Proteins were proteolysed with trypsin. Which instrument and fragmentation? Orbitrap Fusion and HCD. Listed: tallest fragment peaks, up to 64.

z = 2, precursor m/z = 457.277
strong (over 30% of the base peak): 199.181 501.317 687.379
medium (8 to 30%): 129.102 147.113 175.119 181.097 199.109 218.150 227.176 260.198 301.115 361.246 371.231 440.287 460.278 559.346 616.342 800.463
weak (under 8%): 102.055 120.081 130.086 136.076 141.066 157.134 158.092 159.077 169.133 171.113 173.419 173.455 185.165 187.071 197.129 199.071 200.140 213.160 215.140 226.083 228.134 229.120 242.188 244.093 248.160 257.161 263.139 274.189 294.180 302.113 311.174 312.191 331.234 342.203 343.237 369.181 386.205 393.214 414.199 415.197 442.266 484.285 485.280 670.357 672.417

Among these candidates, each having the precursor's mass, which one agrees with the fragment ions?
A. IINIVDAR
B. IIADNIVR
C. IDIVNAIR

Pick B, IIADNIVR. Matched b and y fragment ions: 4 for A, 7 for B and 4 for C.

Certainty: secure, 99%
Peak annotations:
ion	m/z
y1-NH3	158.092
int AD-CO	159.077
y1	175.119
int IV-CO	185.165
int AD	187.071
a2	199.181
int NI-CO	200.140
int IV	213.160
b2	227.176
int NI	228.134
y2-NH3	257.161
y2	274.189
int ADN	301.115
int IADN	414.199
y4-NH3	484.285
y4	501.317
y5	616.342
y6-NH3	670.357
y6	687.379
y7	800.463